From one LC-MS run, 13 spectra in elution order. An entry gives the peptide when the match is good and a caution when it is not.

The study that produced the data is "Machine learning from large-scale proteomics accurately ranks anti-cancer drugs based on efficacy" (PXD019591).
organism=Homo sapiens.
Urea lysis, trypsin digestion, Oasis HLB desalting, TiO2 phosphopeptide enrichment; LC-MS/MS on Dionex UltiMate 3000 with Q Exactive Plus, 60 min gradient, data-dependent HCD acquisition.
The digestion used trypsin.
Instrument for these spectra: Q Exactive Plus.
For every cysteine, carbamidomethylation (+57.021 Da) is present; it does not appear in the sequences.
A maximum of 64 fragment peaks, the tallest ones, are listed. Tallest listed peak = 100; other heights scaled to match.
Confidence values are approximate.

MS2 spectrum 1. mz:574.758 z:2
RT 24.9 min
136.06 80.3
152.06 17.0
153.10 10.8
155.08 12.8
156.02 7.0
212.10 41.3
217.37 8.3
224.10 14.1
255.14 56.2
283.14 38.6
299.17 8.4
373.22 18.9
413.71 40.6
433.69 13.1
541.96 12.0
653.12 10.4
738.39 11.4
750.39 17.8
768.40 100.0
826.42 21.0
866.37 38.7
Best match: GPGAPAASS(ph)PTR
Chance of being right: 65%
Close rivals: GPGAPAAS(ph)SPTR - 25%
Protein match: Beta/gamma crystallin domain-containing protein 2 (CRYBG2, Q8N1P7)
Residues: 466-477
Fragment assignments, taking the likeliest candidate:
| m/z | ion |
|---|---|
| 373.22 | y3 |
| 866.37 | y8 |
| 433.69 | y8++ |
| 155.08 | b2 |
| 212.10 | b3 |
| 283.14 | b4 |
| 768.40 | y8-H3PO4 |
| 255.14 | a4 |

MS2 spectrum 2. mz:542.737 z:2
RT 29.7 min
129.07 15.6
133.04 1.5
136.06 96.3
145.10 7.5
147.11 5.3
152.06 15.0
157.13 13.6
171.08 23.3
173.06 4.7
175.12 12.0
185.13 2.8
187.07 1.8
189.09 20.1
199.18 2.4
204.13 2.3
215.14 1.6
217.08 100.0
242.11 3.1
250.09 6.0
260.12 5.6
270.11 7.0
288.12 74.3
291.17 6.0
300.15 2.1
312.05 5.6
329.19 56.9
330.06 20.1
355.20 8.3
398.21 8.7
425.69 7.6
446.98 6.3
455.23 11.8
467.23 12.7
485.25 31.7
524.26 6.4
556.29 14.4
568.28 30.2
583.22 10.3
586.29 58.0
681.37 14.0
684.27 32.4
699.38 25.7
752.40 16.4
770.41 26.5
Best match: TDALTSS(ph)PGR
Chance of being right: 95%
Protein match: DNA replication licensing factor MCM2 (MCM2, P49736)
Residues: 35-44
Order taken from the database: T1-D2, S6-S7, P8-G9
Fragment assignments:
| m/z | ion |
|---|---|
| 175.12 | y1 |
| 329.19 | y3 |
| 583.22 | y5 |
| 684.27 | y6 |
| 217.08 | b2 |
| 288.12 | b3 |
| 398.21 | y4-H3PO4 |
| 485.25 | y5-H3PO4 |
| 586.29 | y6-H3PO4 |
| 699.38 | y7-H3PO4 |
| 770.41 | y8-H3PO4 |
| 425.69 | y8-H2O++ |
| 270.11 | b3-H2O |
| 189.09 | a2 |
| 260.12 | a3 |
| 157.13 | internal AL-CO |
| 185.13 | internal AL |
| 187.07 | internal DA |
| 215.14 | internal LT |
| 300.15 | internal DAL |

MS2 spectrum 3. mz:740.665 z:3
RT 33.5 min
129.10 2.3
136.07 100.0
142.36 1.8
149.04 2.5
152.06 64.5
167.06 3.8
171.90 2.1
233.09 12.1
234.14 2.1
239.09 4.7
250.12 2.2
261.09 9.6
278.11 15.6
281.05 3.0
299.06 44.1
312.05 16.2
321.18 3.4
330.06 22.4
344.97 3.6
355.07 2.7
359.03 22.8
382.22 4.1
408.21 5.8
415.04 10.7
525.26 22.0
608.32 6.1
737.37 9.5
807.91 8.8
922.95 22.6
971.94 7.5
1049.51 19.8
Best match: YNTEGRVS(ph)PSPSQESLSSSK
Chance of being right: 70%
Close rivals: YNTEGRVSPS(ph)PSQESLSSSK - 20%
Protein match: WD repeat-containing protein 44 (WDR44, Q5JSH3)
Residues: 554-573
Fragment assignments, taking the likeliest candidate:
| m/z | ion |
|---|---|
| 234.14 | y2 |
| 321.18 | y3 |
| 408.21 | y4 |
| 608.32 | y6 |
| 737.37 | y7 |
| 1049.51 | y10 |
| 525.26 | y10++ |
| 971.94 | y18++ |
| 278.11 | b2 |
| 129.10 | y1-H2O |
| 807.91 | y16-H3PO4++ |
| 922.95 | y18-H3PO4++ |
| 261.09 | b2-NH3 |
| 250.12 | a2 |

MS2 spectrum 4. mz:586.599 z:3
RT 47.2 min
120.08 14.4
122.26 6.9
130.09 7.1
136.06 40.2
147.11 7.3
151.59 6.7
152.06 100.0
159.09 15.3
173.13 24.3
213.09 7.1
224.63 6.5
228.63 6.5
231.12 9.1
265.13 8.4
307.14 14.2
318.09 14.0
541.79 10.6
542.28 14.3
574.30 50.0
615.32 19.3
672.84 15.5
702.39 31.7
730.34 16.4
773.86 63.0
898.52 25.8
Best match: LSDDFDS(ph)PVKGPLCK
Chance of being right: 99%
Protein match: Remodeling and spacing factor 1 (RSF1, Q96T23)
Residues: 391-405
Order taken from the database: L1-S7, P8-V9, G11-L13
Fragment assignments:
| m/z | ion |
|---|---|
| 147.11 | y1 |
| 307.14 | y2 |
| 574.30 | y5 |
| 702.39 | y6 |
| 898.52 | y8 |
| 130.09 | y1-NH3 |
| 541.79 | y10-H3PO4++ |
| 615.32 | y11-H3PO4++ |
| 672.84 | y12-H3PO4++ |
| 730.34 | y13-H3PO4++ |
| 773.86 | y14-H3PO4++ |
| 173.13 | a2 |
| 318.09 | internal SDD |
| 120.08 | imm. F |
| 542.28 | y10-H3PO4++ isotope |

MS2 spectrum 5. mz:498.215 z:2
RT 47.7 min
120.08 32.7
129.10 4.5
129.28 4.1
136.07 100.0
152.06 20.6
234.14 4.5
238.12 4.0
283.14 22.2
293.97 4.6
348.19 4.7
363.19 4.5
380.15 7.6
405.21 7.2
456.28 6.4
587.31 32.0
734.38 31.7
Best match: YFS(ph)LGNSK
Chance of being right: 98%
Protein match: SH2 domain-containing adapter protein B (SHB, Q15464)
Residues: 8-15
Order taken from the database: Y1-L4, S7-K8
Fragment assignments:
| m/z | ion |
|---|---|
| 234.14 | y2 |
| 348.19 | y3 |
| 405.21 | y4 |
| 129.10 | y1-H2O |
| 587.31 | y6-H3PO4 |
| 734.38 | y7-H3PO4 |
| 283.14 | a2 |
| 120.08 | imm. F |
| 136.07 | imm. Y |

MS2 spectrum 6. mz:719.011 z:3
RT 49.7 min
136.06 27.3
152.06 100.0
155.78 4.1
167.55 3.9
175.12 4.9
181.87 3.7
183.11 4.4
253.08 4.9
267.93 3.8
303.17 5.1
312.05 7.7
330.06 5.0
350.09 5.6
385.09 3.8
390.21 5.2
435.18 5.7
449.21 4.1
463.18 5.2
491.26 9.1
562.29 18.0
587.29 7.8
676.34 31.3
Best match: LS(ph)PGSYPTVIQQQNATSQR
Chance of being right: 75%
Close rivals: LSPGS(ph)YPTVIQQQNATSQR - 10%; other - 15%
Protein match: Nuclear factor of activated T-cells, cytoplasmic 2 (NFATC2, Q13469)
Residues: 855-873
Fragment assignments, taking the likeliest candidate:
| m/z | ion |
|---|---|
| 175.12 | y1 |
| 303.17 | y2 |
| 390.21 | y3 |
| 491.26 | y4 |
| 562.29 | y5 |
| 676.34 | y6 |
| 183.11 | b2-H3PO4 |
| 587.29 | b6-H3PO4 |

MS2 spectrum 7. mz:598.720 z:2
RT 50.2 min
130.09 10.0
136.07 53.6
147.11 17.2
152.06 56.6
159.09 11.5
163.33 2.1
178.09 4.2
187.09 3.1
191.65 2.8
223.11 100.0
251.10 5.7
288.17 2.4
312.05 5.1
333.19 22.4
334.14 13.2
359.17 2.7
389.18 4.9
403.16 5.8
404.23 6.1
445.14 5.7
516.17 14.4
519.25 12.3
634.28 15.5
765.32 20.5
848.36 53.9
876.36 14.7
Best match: SYT(ph)MDDAWK
Chance of being right: 99%
Protein match: LIM domain only protein 7 (LMO7, Q8WWI1)
Residues: 930-938
Order taken from the database: S1-Y2
Fragment assignments:
| m/z | ion |
|---|---|
| 147.11 | y1 |
| 333.19 | y2 |
| 404.23 | y3 |
| 519.25 | y4 |
| 634.28 | y5 |
| 765.32 | y6 |
| 251.10 | b2 |
| 130.09 | y1-NH3 |
| 848.36 | y7-H3PO4 |
| 334.14 | b3-H3PO4 |
| 223.11 | a2 |
| 159.09 | imm. W |

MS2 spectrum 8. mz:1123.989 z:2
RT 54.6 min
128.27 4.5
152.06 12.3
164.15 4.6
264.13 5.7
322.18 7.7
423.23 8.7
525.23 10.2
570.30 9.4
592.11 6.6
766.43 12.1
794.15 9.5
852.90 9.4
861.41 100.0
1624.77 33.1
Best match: GTEAS(ph)PPQNNSGSSSPVFTFR
Chance of being right: 80%
Close rivals: GT(ph)EASPPQNNSGSSSPVFTFR - 10%
Protein match: Calmodulin-regulated spectrin-associated protein 3 (CAMSAP3, Q9P1Y5)
Residues: 337-357
Fragment assignments, taking the likeliest candidate:
| m/z | ion |
|---|---|
| 322.18 | y2 |
| 423.23 | y3 |
| 570.30 | y4 |
| 766.43 | y6 |
| 1624.77 | y15 |
| 861.41 | y16++ |
| 852.90 | y16-NH3++ |
| 525.23 | b6-H3PO4 |

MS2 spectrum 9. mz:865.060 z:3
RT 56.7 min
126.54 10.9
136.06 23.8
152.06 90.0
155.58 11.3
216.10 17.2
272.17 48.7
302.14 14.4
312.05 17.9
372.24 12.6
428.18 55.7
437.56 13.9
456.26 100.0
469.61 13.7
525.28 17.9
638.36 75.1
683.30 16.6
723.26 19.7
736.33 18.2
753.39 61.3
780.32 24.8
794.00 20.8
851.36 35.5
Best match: EATNTTSEPSAPSQDLLDLS(ph)PSPR
Chance of being right: 90%
Protein match: TOM1-like protein 1 (TOM1L1, O75674)
Residues: 302-325
Order taken from the database: E1-T3, N4-L17, L19-S20, P21-S22, P23-R24
Fragment assignments:
| m/z | ion |
|---|---|
| 272.17 | y2 |
| 456.26 | y4 |
| 736.33 | y6 |
| 851.36 | y7 |
| 302.14 | b3 |
| 525.28 | y5-H3PO4 |
| 638.36 | y6-H3PO4 |
| 753.39 | y7-H3PO4 |
| 216.10 | internal TN |
| 428.18 | internal PSQD |

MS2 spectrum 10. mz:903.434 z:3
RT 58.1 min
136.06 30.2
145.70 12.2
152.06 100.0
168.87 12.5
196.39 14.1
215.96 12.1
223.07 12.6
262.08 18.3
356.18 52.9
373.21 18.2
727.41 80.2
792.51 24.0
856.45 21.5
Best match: NM(ox)TVEQLLTGSPTS(ph)PTVEPEKPTR
Chance of being right: 25%
Close rivals: NM(ox)TVEQLLTGS(ph)PTSPTVEPEKPTR - 20%; other - 55%
Fragment assignments, taking the likeliest candidate:
| m/z | ion |
|---|---|
| 373.21 | y3 |
| 727.41 | y6 |
| 856.45 | y7 |
| 262.08 | b2 |

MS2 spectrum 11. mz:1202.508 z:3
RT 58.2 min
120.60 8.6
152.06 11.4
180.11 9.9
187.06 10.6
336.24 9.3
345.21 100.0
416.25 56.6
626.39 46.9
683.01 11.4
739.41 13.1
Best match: YMAENPTAGVVQEEEEDNLEYDS(ph)DGNPIAPTK
Chance of being right: 35%
Close rivals: YMAENPTAGVVQEEEEDNLEY(ph)DSDGNPIAPTK - 15%; YMAENPT(ph)AGVVQEEEEDNLEYDSDGNPIAPTK - 10%; other - 40%
Fragment assignments, taking the likeliest candidate:
| m/z | ion |
|---|---|
| 345.21 | y3 |
| 416.25 | y4 |
| 626.39 | y6 |

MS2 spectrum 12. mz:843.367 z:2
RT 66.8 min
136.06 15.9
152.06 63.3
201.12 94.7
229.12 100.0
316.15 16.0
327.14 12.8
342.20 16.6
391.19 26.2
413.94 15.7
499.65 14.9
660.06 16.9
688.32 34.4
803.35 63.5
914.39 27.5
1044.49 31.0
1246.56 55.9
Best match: DLLSDLQDIS(ph)DSER
Chance of being right: 80%
Close rivals: DLLSDLQDISDS(ph)ER - 10%
Fragment assignments, taking the likeliest candidate:
| m/z | ion |
|---|---|
| 391.19 | y3 |
| 229.12 | b2 |
| 342.20 | b3 |
| 688.32 | y6-H3PO4 |
| 803.35 | y7-H3PO4 |
| 1044.49 | y9-H3PO4 |
| 1246.56 | y11-H3PO4 |
| 201.12 | a2 |
| 316.15 | internal LSD |

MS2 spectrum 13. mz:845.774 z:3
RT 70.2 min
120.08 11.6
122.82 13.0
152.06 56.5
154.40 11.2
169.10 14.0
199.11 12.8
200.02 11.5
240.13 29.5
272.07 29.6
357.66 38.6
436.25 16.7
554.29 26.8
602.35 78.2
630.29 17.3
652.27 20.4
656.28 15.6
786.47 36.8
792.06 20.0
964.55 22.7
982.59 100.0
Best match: DPAGDISVT(ph)PPAPAALPVALPTVASK
Chance of being right: 50%
Close rivals: DPAGDIS(ph)VTPPAPAALPVALPTVASK - 10%; other - 40%
Fragment assignments, taking the likeliest candidate:
| m/z | ion |
|---|---|
| 602.35 | y6 |
| 786.47 | y8 |
| 982.59 | y10 |
| 656.28 | b7 |
| 240.13 | internal APA |